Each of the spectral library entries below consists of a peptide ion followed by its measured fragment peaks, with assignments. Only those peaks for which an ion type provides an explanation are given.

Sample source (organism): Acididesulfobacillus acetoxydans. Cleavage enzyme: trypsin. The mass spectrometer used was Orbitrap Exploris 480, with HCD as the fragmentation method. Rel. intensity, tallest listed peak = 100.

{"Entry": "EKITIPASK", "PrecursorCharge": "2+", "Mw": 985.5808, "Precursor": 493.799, "m_z": [102.056, 129.103, 147.114, 234.147, 240.136, 258.146, 353.219, 371.232, 384.227, 402.237, 429.278, 454.268, 567.355, 616.369, 729.455], "I": [24, 83, 7, 12, 58, 6, 15, 16, 8, 100, 9, 7, 6, 55, 61], "label": ["a1", "y1-H2O", "y1", "y2", "b2-H2O", "b2", "b3-H2O", "b3", "y4-H2O", "y4", "y8 2+", "b4-H2O", "b5-H2O", "y6", "y7"]}
Estimated confidence: 99%